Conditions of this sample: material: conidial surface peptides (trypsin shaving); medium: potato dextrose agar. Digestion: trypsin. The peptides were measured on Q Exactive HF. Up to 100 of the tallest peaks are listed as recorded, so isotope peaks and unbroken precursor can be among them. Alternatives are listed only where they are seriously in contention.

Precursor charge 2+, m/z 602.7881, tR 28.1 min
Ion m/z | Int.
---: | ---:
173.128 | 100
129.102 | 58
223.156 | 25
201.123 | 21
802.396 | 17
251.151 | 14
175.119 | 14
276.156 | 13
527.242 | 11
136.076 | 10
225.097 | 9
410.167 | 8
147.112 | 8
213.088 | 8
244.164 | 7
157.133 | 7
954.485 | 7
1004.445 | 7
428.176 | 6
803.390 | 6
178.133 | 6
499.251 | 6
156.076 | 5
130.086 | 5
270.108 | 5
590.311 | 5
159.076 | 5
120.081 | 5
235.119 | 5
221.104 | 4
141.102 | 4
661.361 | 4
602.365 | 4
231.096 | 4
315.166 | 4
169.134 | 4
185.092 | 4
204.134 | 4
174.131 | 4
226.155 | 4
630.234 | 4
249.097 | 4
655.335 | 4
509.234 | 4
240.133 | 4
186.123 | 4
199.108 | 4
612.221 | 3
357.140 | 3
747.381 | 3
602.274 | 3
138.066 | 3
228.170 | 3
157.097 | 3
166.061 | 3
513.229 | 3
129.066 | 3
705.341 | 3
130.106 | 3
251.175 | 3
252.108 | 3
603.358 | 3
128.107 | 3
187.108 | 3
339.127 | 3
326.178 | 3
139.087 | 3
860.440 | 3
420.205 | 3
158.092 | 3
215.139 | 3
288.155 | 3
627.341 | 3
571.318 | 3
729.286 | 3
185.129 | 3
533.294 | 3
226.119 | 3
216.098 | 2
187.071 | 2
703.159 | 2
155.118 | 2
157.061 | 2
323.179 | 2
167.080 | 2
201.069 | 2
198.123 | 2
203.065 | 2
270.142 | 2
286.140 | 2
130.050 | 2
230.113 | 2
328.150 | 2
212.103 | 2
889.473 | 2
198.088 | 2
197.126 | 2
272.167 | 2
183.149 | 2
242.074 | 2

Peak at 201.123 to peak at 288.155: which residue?
Gap 87.032: serine (S), residue mass 87.032.

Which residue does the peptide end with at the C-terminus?
That is glutamate (E).

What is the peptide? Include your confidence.
SLSDPDGSAVKE
Estimated probability: 0.99

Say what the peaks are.
276.16 [y2], 533.29 [y5], 590.31 [y6], 705.34 [y7], 802.40 [y8], 1004.45 [y10], 201.12 [b2], 288.16 [b3], 130.05 [y1-H2O], 270.14 [b3-H2O], 173.13 [a2], 198.09 [int(GSA-H2O)], 216.10 [int(GSA)], 270.11 [int(PDG)], 315.17 [int(GSAV)], 357.14 [int(PDGS)], 428.18 [int(PDGSA)], 527.24 [int(PDGSAV)], 174.13 [a2 13C]

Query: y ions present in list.
y2, y5, y6, y7, y8 and y10.

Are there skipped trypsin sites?
1 (after K11).

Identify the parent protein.
Cell wall synthesis protein KNH1 (IFM46972_08820, A0A8H3PHD1, Aspergillus udagawae), residues 143 to 154 (shared; other genes: 4).

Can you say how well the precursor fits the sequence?
The computed m/z is 602.7882; the error is therefore -0.2 ppm.